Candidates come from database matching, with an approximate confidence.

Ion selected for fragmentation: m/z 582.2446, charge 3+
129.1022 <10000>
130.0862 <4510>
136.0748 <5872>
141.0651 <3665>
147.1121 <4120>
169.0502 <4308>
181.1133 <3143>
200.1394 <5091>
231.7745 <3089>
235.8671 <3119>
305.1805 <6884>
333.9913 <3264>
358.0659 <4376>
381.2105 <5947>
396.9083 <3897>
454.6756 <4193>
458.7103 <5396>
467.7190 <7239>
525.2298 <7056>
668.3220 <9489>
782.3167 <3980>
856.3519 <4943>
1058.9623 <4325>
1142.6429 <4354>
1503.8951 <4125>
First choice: DNQVSGNSSC(cam)NNYTGK
Certainty: weak
Neutral mass: 1743.712 Da
Explained peaks: 147.1121: y1 | 305.1805: y3 | 856.3519: y7 | 129.1022: y1-18 | 130.0862: y1-17 | 136.0748: immonium Y

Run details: Derived from Flavobacterium johnsoniae. Experimental condition: strain: CJ1827 (streptomycin-resistant derivative of ATCC 17061); material: cell lysate; medium: Casitone Yeast Extract (CYE); extract: anti-GFP co-immunoprecipitation after DSSO cross-linking. The enzyme used for digestion was trypsin. The instrument was Q Exactive Plus. The software merged each recognised isotope cluster into one peak at charge 1.